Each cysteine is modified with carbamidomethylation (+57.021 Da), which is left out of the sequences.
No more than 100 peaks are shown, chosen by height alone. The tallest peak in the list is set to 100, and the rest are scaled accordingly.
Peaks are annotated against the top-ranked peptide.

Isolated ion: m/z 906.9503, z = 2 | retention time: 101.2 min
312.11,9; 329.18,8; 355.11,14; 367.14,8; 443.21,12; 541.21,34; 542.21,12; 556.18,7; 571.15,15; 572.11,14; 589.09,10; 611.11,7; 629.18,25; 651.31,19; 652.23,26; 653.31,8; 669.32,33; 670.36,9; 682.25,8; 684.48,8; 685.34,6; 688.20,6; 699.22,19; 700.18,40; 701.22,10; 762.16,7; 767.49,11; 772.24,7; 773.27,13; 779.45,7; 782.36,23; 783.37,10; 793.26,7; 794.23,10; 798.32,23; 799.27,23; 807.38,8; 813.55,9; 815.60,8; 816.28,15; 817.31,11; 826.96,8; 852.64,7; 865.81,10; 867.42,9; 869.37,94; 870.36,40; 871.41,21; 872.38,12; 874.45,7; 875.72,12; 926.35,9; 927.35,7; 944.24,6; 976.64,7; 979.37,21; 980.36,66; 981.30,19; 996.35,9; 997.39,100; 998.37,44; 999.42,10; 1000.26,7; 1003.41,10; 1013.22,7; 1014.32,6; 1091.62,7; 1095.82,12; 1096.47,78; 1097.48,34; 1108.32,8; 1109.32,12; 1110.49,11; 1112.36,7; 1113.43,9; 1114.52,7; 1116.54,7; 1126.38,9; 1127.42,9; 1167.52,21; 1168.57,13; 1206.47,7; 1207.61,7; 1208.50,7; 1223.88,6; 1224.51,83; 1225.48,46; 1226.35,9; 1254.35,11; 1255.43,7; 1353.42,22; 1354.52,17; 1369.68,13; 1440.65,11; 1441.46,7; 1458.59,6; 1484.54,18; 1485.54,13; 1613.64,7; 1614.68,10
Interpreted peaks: b3-NH3 = 312.11; b3 = 329.18; y3 = 355.11; y5 = 541.21; y5 isotope = 542.21; b5-H2O = 571.15; b5 = 589.09; b6-NH3 = 629.18; y6-H2O = 651.31; y6-NH3 = 652.23; y6-NH3 isotope = 653.31; y6 = 669.32; y6 isotope = 670.36; b7-H2O = 699.22; b7-NH3 = 700.18; b7-NH3 isotope = 701.22; y7 = 782.36; y7 isotope = 783.37; b8-H2O or y15-H2O++ = 798.32; y15++ = 807.38; b8 = 816.28; y8 = 869.37; y8 isotope = 870.36; b9-H2O = 926.35; b9 = 944.24; y9-H2O = 979.37; y9-NH3 = 980.36; y9-NH3 isotope = 981.30; y9 = 997.39; y9 isotope = 998.37; b10-H2O = 1013.22; y10 = 1096.47; y10 isotope = 1097.48; b11-H2O = 1126.38; b11-NH3 = 1127.42; y11 = 1167.52; y11 isotope = 1168.57; y12-H2O = 1206.47; y12-NH3 = 1207.61; y12 = 1224.51; y12 isotope = 1225.48; b14 = 1458.59; y14 = 1484.54; y14 isotope = 1485.54; y15 = 1613.64
Best candidate: QAEMEGAVQSIQGELSK(+8)
Estimated probability: 0.99
Other contenders: none in contention
Mods: a heavy SILAC label on K17
Chemical formula: C68[13C]6H125N19[15N]2O29S
Calculated monoisotopic mass: 1811.8815 Da
Matched intensity: 68%
Bond coverage: 11 of 16
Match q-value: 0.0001
From protein: Caveolae-associated protein 1 (CAVIN1, Q6NZI2)
Location: 79-95
Species: Homo sapiens
Measured neutral mass: 1811.886 Da

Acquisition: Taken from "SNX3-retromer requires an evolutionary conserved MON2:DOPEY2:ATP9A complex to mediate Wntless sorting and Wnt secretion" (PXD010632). Derived from Homo sapiens. Conditions of this sample: strain: RPE-1; material: cell lysate; extract: GFP nanotrap immunoprecipitation; silac channels: GFP (light), GFP-SNX3 (medium), GFP-SNX12 (heavy). Proteolysis: trypsin. The spectra come from LTQ Orbitrap Velos, and fragmentation was by CID. Fragments were measured at unit resolution, so match them within 0.5 m/z.